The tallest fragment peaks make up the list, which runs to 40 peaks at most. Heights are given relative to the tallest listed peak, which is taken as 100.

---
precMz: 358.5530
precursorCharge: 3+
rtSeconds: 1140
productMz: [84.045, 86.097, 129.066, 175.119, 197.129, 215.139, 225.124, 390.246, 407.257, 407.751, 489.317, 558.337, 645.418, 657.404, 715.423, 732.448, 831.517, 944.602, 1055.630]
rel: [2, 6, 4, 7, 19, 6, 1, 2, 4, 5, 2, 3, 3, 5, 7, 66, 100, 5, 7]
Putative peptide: EIVSRVSKR - 0.99
Share of listed intensity explained: 85% | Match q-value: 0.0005 | Protein match: Ubiquitin-like modifier-activating enzyme 1 (UBA1, P22314) | Residues: 1017-1025 | Organism: Homo sapiens | Observed mass: 1072.637 Da | Order not fixed by the main ion series: S7-K8
Peak labels: 84.045 (imm(E-H2O)), 86.097 (imm(L/I)), 175.119 (y1), 215.139 (a2), 225.124 (b2-H2O), 390.246 (y3), 407.257 (y7-H2O²⁺), 407.751 (y7-NH3²⁺), 489.317 (y4), 645.418 (y5), 715.423 (y6-NH3), 732.448 (y6), 831.517 (y7), 944.602 (y8)

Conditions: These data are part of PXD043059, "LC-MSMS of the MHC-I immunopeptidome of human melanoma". Sample source (organism): Homo sapiens. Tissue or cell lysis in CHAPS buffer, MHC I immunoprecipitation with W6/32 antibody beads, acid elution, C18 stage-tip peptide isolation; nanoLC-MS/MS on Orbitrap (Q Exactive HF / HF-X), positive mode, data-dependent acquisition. Sample conditions: extract: MHC class I immunoprecipitated peptides. Prep note: protease digestion skipped.